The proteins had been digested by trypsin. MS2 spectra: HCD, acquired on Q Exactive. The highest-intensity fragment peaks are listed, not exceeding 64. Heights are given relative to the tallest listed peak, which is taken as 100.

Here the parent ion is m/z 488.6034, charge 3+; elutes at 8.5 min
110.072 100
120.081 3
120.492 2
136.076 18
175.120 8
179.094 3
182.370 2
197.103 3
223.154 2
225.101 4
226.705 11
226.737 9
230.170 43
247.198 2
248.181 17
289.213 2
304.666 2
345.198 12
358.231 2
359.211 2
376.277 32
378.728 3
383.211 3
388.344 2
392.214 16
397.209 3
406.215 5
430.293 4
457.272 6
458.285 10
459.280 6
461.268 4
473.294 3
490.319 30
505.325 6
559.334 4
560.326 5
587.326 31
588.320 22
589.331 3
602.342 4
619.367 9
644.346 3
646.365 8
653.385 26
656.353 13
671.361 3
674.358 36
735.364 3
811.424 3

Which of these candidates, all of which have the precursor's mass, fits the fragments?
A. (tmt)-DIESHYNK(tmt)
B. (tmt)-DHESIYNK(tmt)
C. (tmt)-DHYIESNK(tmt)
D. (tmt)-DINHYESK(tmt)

A - (tmt)-DIESHYNK(tmt). A count of matched b and y ions gives 9 for A, 6 for B, 3 for C and 3 for D.

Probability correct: 0.99
Assigned peaks: 376.277 [y1], 490.319 [y2], 653.385 [y3], 345.198 [b1], 458.285 [b2], 587.326 [b3], 674.358 [b4], 811.424 [b5], 406.215 [b5++], 473.294 [y2-NH3], 656.353 [b4-H2O], 397.209 [b5-H2O++], 430.293 [a2], 559.334 [a3], 646.365 [a4], 197.103 [int SH-CO], 225.101 [int SH], 110.072 [immonium H], 136.076 [immonium Y], 230.170 [cleaved tag], 588.320 [b3 M+1], 589.331 [b3 M+2]